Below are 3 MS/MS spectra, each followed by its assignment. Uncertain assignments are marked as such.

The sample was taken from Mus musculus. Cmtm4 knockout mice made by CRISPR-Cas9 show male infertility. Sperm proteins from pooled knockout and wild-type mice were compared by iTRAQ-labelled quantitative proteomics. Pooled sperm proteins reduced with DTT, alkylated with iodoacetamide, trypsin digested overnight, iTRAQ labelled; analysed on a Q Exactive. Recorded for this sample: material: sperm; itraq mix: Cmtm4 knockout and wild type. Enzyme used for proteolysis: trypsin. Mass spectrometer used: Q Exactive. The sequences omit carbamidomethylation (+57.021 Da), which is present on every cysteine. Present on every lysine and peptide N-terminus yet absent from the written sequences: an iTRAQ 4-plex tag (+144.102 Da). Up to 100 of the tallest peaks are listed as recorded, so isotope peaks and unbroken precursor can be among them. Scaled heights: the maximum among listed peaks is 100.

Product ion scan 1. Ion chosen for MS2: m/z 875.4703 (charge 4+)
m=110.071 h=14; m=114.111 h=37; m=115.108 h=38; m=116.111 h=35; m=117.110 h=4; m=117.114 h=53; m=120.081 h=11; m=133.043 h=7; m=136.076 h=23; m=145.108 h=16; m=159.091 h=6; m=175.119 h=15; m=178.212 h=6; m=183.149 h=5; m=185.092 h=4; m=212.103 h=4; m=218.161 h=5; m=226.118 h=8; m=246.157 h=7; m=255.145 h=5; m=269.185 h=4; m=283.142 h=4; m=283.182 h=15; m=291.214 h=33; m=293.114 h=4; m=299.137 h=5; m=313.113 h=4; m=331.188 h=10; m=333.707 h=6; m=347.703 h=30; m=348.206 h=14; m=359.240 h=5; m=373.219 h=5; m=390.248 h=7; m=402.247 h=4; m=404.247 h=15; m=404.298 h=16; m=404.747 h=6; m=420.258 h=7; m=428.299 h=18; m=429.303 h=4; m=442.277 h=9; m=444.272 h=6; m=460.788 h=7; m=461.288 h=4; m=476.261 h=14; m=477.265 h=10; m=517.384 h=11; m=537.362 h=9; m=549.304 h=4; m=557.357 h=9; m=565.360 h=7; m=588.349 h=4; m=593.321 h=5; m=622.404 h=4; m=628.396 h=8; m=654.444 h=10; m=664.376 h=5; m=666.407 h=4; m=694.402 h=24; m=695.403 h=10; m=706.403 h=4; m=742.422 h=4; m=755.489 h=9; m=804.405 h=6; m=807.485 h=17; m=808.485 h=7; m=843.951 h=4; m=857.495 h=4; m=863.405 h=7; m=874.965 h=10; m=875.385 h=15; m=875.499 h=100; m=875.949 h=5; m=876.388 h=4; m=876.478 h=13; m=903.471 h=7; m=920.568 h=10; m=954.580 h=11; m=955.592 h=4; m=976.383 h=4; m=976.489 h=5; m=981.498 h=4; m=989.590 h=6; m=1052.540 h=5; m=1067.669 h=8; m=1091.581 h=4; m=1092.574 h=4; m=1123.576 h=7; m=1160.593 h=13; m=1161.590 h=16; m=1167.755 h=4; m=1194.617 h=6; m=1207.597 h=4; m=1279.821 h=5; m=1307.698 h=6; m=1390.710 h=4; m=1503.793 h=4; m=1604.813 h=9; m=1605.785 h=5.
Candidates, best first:
- VLAHELLCPQGGPSCEYYLVLAQTHLLK selected as M+1: 0.99
Residues whose order the peaks leave open: V1-A3, C8-Y18, L19-V20
Peaks accounted for:
tag reporter 117.11
tag reporter 115.11
tag reporter 114.11
tag reporter 116.11
y1 291.21
b5 2+ 347.70
b5 694.40
imm Y 136.08
b3 428.30
b6 807.49
y2 404.30
cleaved tag 145.11
b6 2+ 404.25
b4 2+ 283.18
b5 2+ isotope 348.21
imm H 110.07
y3 517.38
y7 954.58
y4 654.44
b7 920.57
b5 isotope 695.40
a4 537.36
y6 2+ 442.28
y5 755.49
y8 1067.67
int. PQ 226.12
b4 565.36
b7 2+ 460.79
b6 isotope 808.49
imm C(cam) 133.04
b6 2+ isotope 404.75
int. GGPS 299.14
y10 1279.82
int. PQG 283.14
y7 isotope 955.59
int. GGP 212.10
b3 isotope 429.30
b7 2+ isotope 461.29
a5 666.41
tag reporter 117.11
int. PS 185.09
int. EY 293.11

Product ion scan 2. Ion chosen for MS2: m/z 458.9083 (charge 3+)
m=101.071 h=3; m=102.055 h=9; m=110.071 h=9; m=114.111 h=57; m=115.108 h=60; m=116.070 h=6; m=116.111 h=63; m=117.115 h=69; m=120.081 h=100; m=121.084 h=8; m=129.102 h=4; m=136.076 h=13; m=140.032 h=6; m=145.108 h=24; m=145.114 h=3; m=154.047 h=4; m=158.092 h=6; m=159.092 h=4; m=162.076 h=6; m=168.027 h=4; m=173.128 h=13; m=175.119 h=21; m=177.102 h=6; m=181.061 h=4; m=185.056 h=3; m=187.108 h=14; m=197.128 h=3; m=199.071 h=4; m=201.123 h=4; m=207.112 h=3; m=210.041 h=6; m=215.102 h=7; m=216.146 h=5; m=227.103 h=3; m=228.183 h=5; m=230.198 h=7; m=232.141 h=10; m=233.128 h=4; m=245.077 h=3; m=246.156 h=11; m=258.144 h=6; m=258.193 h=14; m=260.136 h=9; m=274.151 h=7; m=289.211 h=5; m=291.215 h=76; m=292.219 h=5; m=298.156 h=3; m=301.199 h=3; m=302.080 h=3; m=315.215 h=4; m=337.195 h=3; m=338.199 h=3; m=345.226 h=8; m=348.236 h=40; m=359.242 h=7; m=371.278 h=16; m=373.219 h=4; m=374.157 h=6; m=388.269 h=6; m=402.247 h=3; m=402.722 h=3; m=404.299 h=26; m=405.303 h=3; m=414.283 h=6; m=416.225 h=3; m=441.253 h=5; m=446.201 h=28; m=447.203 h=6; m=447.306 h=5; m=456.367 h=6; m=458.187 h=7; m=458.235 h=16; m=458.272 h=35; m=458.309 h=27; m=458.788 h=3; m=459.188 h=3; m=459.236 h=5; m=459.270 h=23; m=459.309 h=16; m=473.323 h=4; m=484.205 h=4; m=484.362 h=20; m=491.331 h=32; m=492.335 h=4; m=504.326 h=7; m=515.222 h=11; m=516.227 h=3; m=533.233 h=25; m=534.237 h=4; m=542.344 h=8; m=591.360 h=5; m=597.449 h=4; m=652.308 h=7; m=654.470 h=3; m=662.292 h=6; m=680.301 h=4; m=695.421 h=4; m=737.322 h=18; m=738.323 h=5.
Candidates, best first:
- EGN(+0.98)SFGFSLK: 0.98
Residues whose order the peaks leave open: G2-N3
Peaks accounted for:
imm F 120.08
y1 291.22
tag reporter 117.12
tag reporter 116.11
tag reporter 115.11
tag reporter 114.11
y3 491.33
b3 446.20
y2 404.30
b4 533.23
cleaved tag 145.11
b6 737.32
int. SL-CO 173.13
b4-H2O 515.22
a1 246.16
imm E 102.06
imm F isotope 121.08
a5 652.31
b1 274.15
b5-H2O 662.29
b3 isotope 447.20
y1 isotope 292.22
b6 isotope 738.32
y5 695.42
b4 isotope 534.24
b5 680.30
y3-H2O 473.32
y3 isotope 492.34
int. SL 201.12
b4-H2O isotope 516.23
y2 isotope 405.30

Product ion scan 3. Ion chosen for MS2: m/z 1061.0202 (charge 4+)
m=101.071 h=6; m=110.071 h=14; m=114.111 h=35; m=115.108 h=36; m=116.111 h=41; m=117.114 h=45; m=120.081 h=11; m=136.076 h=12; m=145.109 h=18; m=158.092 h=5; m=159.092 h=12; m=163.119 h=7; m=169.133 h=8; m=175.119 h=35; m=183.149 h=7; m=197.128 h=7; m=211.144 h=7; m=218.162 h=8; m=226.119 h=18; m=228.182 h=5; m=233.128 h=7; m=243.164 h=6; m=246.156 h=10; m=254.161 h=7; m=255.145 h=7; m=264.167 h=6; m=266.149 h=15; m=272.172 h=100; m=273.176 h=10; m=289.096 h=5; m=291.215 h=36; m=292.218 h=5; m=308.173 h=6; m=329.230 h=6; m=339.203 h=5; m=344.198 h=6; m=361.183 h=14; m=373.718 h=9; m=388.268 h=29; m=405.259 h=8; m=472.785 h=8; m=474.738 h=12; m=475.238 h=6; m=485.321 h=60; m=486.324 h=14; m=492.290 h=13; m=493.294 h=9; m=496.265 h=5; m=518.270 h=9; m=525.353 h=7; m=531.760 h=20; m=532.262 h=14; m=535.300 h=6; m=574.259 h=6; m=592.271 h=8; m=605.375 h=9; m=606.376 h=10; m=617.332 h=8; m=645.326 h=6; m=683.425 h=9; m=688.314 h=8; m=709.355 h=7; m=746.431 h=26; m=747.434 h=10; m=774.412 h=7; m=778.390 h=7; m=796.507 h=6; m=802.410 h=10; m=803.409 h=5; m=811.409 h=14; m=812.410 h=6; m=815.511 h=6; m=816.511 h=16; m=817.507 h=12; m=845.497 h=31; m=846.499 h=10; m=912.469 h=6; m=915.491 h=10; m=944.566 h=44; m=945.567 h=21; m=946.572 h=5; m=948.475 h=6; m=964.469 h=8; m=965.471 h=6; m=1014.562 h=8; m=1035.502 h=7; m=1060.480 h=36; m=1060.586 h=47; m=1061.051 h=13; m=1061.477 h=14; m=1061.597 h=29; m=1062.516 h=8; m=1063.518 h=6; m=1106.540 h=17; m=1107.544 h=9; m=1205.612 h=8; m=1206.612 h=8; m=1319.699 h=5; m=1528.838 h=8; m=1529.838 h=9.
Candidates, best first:
- YINFEHNVAGQWNPVFMQPLPEEEIVIRDDQDPR selected as M+1: 0.75
- YINFEHNVAGQWNPVFMQ(+0.98)PLPEEEIVIRDDQDPR: 0.05
- YINFEHNVAGQWN(+0.98)PVFMQPLPEEEIVIRDDQDPR: 0.05
A deamidated peptide is hard to tell from a heavier isotope of the unmodified one.
Peaks accounted for under the best match:
y2 272.17
tag reporter 117.11
tag reporter 116.11
tag reporter 115.11
tag reporter 114.11
y1 175.12
b7 2+ 531.76
cleaved tag 145.11
imm H 110.07
b7 2+ isotope 532.26
b5 811.41
b6 2+ 474.74
imm Y 136.08
imm W 159.09
imm F 120.08
y2 isotope 273.18
b3-NH3 518.27
y2-NH3 255.15
y2-H2O 254.16
b11 2+ 709.36
b5 isotope 812.41
int. PVFM 475.24
imm Q 101.07
y15 2+ 912.47
b10 2+ 645.33
b1 308.17
b3 535.30
b6 948.48
int. PVF 344.20
y1-NH3 158.09
int. QPL 339.20